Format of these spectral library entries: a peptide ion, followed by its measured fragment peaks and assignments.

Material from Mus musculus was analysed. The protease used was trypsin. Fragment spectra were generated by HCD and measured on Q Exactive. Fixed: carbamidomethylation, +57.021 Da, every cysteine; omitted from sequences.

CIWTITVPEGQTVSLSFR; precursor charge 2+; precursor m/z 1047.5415
(133.043) 33 [a1], (135.626) 54,
(135.738) 32, (138.054) 33,
(159.092) 41 [immonium W], (175.119) 27 [y1],
(204.086) 27, (246.127) 222 [a2],
(270.123) 37 [internal WT-18], (274.122) 239 [b2],
(288.134) 34 [internal WT], (343.143) 43,
(365.218) 28, (373.189) 25,
(383.208) 40, (456.227) 55,
(460.201) 125 [b3], (470.240) 37,
(484.256) 64, (543.238) 220 [b4-18],
(561.249) 109 [b4], (565.315) 26,
(609.335) 49 [y5], (642.308) 26,
(656.321) 72 [b5-18], (725.341) 51,
(739.361) 30, (743.357) 26,
(757.372) 67 [b6-18], (838.430) 38,
(994.537) 67 [y9], (1203.603) 38 [y11-17],
(1220.627) 1000 [y11], (1319.694) 137 [y12],
(1420.743) 332 [y13], (1422.731) 51,
(1533.825) 71 [y14], (1634.888) 76 [y15],
(1635.865) 56, (1820.926) 29
Probability correct: 0.99